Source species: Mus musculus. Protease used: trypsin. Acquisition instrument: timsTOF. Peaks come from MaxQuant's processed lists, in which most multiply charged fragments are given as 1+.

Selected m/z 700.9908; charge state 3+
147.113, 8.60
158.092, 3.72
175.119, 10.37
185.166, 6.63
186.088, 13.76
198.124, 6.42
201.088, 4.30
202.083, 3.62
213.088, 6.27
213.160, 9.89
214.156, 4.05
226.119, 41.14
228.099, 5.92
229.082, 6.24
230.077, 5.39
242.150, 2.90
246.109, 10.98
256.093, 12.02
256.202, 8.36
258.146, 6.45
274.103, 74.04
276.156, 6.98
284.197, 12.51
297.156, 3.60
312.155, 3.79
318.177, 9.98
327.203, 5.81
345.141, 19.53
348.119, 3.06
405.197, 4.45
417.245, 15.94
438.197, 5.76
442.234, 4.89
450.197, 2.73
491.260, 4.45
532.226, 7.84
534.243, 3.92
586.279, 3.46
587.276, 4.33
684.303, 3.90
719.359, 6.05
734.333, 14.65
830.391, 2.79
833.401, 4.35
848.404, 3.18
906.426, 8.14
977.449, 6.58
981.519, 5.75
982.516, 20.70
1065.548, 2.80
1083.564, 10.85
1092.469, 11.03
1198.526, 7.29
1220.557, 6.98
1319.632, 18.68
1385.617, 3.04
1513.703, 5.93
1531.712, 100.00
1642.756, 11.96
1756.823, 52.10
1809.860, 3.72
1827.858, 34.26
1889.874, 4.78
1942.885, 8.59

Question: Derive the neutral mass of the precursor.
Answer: 2099.951 Da = 3 × (m/z − 1.00728).

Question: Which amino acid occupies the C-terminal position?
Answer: Lysine, symbol K.

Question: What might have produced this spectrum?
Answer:
  [Carbamidomethyl]-TDAPQPDVKDEEGKEEEK [fairly confident, 85%]

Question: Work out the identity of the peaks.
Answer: 147.11 -> y1+ | 198.12 -> int PQ-CO | 213.09 -> int PD | 226.12 -> int PQ | 246.11 -> a2+ | 256.09 -> b2-H2O+ | 258.15 -> y2-H2O+ | 274.10 -> b2+ | 276.16 -> y2+ | 297.16 -> int APQ | 312.16 -> int PDV | 345.14 -> b3+ | 405.20 -> y3+ | 438.20 -> int PQPD | 534.24 -> y4+ | 586.28 -> y15+++ | 719.36 -> y6+ | 830.39 -> y14++ | 848.40 -> y7+ | 977.45 -> y8+ | 1092.47 -> y9+ | 1220.56 -> y10+ | 1319.63 -> y11+ | 1513.70 -> y13-H2O+ | 1531.71 -> y13+ | 1642.76 -> y14-NH3+ | 1756.82 -> y15+ | 1809.86 -> y16-H2O+ | 1827.86 -> y16+ | 1942.89 -> y17+